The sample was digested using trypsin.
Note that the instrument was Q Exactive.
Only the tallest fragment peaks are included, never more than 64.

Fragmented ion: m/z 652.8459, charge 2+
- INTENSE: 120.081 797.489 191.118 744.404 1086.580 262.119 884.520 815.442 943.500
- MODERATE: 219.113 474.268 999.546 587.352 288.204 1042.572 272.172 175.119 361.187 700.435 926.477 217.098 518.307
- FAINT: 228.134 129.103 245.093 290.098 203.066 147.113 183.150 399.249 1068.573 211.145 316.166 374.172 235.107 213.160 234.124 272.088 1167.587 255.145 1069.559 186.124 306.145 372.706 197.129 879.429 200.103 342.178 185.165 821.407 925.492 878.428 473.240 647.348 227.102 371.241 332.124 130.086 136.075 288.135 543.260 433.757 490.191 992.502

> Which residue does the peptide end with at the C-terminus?
R, that is, arginine.

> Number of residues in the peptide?
12 residues.

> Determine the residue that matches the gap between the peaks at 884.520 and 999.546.
Spacing 115.026 -> aspartate (D), residue mass 115.027.

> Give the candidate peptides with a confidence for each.
AFSDSPIIGEIR
Probability correct: 0.99
Runners-up: none

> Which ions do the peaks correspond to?
mz,ion
120.081,immonium F
797.489,y_7
191.118,a_2
1086.580,y_10
884.520,y_8
219.113,b_2
474.268,y_4
999.546,y_9
587.352,y_5
288.204,y_2
175.119,y_1
700.435,y_6
217.098,internal-FS-H2O
290.098,internal-SDS
203.066,internal-SD
183.150,internal-PI-CO
399.249,y_7++
1068.573,y_10-H2O
211.145,internal-PI
235.107,internal-FS
272.088,internal-SDS-H2O
1069.559,y_10-NH3
306.145,b_3
288.135,b_3-H2O
433.757,y_8-H2O++
490.191,b_5-H2O